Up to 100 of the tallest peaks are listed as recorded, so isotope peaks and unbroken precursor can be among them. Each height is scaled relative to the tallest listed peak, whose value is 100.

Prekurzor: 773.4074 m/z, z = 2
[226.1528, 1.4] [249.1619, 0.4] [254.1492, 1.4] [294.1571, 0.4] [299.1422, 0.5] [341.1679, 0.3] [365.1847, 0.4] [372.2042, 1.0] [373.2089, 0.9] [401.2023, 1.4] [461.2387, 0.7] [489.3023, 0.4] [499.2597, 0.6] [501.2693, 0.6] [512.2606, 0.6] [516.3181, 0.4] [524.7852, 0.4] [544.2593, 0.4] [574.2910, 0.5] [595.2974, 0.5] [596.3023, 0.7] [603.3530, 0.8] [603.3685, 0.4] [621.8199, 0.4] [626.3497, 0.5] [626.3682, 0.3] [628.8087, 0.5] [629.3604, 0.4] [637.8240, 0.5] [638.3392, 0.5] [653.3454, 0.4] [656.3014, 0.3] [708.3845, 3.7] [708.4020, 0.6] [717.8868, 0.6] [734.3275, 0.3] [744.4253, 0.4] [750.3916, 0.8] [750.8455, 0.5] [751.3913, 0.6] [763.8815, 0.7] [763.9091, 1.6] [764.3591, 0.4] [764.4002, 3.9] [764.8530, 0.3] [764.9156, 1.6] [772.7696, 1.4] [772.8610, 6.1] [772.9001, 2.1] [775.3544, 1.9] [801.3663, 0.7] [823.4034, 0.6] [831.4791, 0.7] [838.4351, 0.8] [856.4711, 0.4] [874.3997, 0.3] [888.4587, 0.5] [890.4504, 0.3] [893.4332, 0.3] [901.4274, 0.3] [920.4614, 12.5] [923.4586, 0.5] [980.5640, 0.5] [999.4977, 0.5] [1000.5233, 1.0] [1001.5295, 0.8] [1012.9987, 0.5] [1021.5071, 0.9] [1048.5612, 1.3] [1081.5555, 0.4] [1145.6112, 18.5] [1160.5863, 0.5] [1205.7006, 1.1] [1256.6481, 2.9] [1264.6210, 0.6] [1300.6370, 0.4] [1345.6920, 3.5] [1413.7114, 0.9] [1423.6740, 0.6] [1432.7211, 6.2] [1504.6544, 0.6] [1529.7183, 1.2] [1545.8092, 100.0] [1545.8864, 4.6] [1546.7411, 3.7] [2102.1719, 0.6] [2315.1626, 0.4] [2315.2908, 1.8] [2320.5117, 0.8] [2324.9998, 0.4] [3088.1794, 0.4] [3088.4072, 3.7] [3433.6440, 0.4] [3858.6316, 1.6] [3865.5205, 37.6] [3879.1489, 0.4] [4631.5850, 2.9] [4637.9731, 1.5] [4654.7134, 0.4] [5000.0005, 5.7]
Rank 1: ISAEPKPDIFWSR, secure
Elemental formula: C72H108N18O20; Calculated monoisotopic mass: 1544.7987 Da; Precursor error: +1.0 ppm; Explained intensity: 58%; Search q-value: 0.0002; Precursor neutral mass: 1544.800 Da; Residues whose order the peaks leave open: F10-R13
Assignments:
ion	m/z
precursor	1545.8092
y(9)	1145.6112
y(7)	920.4614
y(12)	1432.7211
precursor-H2O++	764.4002
y(5)	708.3845
y(11)	1345.6920
y(10)-H2O	1256.6481
b(3)-H2O	254.1492
b(4)	401.2023
y(8)	1048.5612
a(4)	373.2089
b(8)	838.4351
y(6)	823.4034
b(6)	626.3497
y(4)	595.2974
y(10)++	637.8240
b(10)-NH3	1081.5555
y(8)++	524.7852
Further peaks fit a co-eluting peptide: LTEAEEQVEAALNK (2+), giving y(5) 516.3181, b(5) 544.2593, y(7) 744.4253, b(7) 801.3663, y(9) 1001.5295

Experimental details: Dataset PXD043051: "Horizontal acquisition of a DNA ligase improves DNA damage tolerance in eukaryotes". Source species: Adineta vaga. Experimental condition: material: whole animal soluble protein extract. Protease: trypsin. Acquisition was done on timsTOF Pro.